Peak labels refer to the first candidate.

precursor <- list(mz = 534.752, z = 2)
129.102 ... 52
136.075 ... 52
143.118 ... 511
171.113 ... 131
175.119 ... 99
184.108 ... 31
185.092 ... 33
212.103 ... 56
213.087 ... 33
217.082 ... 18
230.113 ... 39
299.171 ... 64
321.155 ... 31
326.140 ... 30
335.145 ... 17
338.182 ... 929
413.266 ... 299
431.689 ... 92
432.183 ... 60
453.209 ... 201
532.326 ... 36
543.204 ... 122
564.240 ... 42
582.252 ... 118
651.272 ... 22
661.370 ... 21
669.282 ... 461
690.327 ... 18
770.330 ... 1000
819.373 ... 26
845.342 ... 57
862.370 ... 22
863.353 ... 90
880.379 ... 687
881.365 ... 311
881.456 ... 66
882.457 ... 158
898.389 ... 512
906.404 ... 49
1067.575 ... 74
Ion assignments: 175.119 y1 | 338.182 y2 | 453.209 y3 | 582.252 y4 | 669.282 y5 | 335.145 y5^2 | 770.330 y6 | 898.389 y7 | 171.113 b2 | 299.171 b3 | 321.155 y2-NH3 | 564.240 y4-H2O | 651.272 y5-H2O | 326.140 y5-H2O^2 | 880.379 y7-H2O | 881.365 y7-NH3 | 143.118 a2 | 212.103 internal QT-H2O | 217.082 internal SE | 230.113 internal QT | 136.075 imm Y
Sequence: GIQTSEDYR
How sure: very high
Molecular formula: C44H69N13O18
Monoisotopic mass: 1067.4884 Da
Matched intensity: 80%
Cleavages seen: 7 of 8
Order not shown by the fragments: G1-I2

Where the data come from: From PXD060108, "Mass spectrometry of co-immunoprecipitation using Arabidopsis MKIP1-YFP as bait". Sample source (organism): Arabidopsis thaliana. The sample: strain: Col-0; extract: anti-YFP co-immunoprecipitate. Cleavage enzyme: trypsin. Mass spectrometer used: Q Exactive. Fragment m/z values are singly charged equivalents where a charge could be assigned, and as recorded otherwise.